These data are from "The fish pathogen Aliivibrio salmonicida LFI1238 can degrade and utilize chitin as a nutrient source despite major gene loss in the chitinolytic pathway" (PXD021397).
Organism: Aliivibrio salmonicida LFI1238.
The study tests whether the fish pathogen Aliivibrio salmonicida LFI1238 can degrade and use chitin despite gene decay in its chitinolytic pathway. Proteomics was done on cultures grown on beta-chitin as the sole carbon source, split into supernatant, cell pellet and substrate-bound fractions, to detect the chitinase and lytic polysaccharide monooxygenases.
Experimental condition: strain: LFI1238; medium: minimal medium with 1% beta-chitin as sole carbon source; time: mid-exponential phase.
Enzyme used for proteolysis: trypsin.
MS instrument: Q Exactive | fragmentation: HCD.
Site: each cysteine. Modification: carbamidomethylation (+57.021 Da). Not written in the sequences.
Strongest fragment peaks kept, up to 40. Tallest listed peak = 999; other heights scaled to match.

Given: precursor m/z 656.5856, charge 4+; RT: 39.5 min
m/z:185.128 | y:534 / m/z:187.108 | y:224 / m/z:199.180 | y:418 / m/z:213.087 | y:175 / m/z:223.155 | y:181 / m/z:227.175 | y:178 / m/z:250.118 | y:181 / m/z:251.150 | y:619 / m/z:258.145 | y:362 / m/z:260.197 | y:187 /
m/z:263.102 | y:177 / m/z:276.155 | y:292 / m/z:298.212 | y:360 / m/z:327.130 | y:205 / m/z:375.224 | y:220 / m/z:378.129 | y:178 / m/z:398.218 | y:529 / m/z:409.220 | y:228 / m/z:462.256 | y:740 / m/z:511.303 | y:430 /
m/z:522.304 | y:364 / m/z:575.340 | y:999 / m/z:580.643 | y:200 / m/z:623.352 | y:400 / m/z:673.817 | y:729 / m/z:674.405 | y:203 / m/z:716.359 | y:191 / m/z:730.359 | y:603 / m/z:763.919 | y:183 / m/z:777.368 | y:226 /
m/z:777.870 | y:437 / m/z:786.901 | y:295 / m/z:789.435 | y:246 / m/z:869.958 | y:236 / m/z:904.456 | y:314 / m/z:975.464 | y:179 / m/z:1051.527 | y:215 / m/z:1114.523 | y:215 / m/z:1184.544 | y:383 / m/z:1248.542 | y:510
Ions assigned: y2 +EK 276.16, y3 +V 375.22, y4 +S 462.26, y5 +L 575.34, y6 +V 674.41, y7 +D 789.44, y8 +D 904.46, y9 +F 1051.53, b2 +AL 185.13, b4 +SH 409.22, b5 +L 522.30, b6 +T 623.35, b12²⁺ 673.82, b13²⁺ +L 730.36, b14²⁺ +L 786.90, b17²⁺ +FDD 975.46, y2-H2O 258.15, internal-SV 187.11, internal-LL-CO 199.18, internal-HL-CO 223.16, internal-LL 227.18, internal-HL 251.15, internal-FD 263.10, internal-FDD 378.13
Best candidate: ALSHLTPTNCHNLLFDDVLSVEK
Confidence: 0.99
Mods: only the fixed ones | Elemental formula: C115H183N31O37S | Calculated monoisotopic mass: 2622.3112 Da | Error: +0.8 ppm | Intensity explained: 66% | Bond coverage: 14 of 22 | Protein match: Arginine deiminase (arcA, B6EMS7) | Measured neutral mass: 2622.313 Da